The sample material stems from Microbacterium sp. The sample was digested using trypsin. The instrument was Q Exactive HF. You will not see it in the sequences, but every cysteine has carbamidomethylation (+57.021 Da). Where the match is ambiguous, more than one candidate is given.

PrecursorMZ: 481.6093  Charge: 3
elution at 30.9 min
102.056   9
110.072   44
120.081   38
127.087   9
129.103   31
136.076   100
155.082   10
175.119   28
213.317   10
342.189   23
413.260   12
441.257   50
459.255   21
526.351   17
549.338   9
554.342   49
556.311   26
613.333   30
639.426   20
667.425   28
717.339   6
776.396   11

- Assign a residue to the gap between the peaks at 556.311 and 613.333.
  gap=57.022; residue=glycine (G); residue mass=57.021

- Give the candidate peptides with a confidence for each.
  RGQVILYGPPGTGK
Est. probability: 0.99

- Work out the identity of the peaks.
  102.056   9 [none]
110.072   44 [none]
120.081   38 [none]
127.087   9 [int(GP-28)]
129.103   31 [y1-18]
136.076   100 [Imm-Y]
155.082   10 [int(GP)]
175.119   28 [none]
213.317   10 [none]
342.189   23 [b3]
413.260   12 [a4]
441.257   50 [b4]
459.255   21 [y5]
526.351   17 [a5]
549.338   9 [none]
554.342   49 [b5]
556.311   26 [y6]
613.333   30 [y7]
639.426   20 [none]
667.425   28 [b6]
717.339   6 [none]
776.396   11 [y8]

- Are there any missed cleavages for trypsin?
  1 missed: after R1.

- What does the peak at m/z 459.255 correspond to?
  m/z 459.255: y5, the last 5 residues (PGTGK), charge 1+.